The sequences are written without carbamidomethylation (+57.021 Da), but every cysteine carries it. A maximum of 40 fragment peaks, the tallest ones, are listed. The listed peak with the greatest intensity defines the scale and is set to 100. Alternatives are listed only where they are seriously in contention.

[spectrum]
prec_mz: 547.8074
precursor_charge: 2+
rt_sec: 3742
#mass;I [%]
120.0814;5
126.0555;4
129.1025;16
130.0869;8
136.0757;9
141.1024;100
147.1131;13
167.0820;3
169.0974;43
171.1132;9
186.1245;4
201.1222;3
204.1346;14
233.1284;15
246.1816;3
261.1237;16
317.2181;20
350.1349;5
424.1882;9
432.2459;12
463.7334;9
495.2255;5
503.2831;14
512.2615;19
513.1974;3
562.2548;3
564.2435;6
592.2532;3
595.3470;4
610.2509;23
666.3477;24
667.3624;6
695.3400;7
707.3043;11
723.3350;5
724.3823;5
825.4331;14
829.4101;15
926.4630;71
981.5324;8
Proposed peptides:
#1 LGVTESYVVK (prob. 0.90)
Molecular formula: C50H83N11O16; Precursor error: -1.5 ppm; Matched intensity: 16%; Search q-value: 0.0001; Taxon: Bombyx mori; Order not fixed by the main ion series: S6-V8
Matched peaks: 129.1025 y1-H2O | 130.0869 y1-NH3 | 136.0757 Y immonium | 147.1131 y1 | 171.1132 b2 | 246.1816 y2 | 595.3470 y5 | 724.3823 y6 | 825.4331 y7 | 981.5324 y9
Further peaks fit a co-eluting peptide: APPYYADLGK [z=2] - 169.0974 b2 | 204.1346 y2 | 317.2181 y3 | 432.2459 y4 | 503.2831 y5 | 666.3477 y6 | 829.4101 y7 | 926.4630 y8

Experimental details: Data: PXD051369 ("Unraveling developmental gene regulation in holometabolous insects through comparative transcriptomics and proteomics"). The sample analysed here came from Bombyx mori. Conditions of this sample: material: whole animal; time: egg, freshly laid (white); stage: egg. Digestion of the proteins employed trypsin. These are HCD spectra acquired on Orbitrap Exploris 480.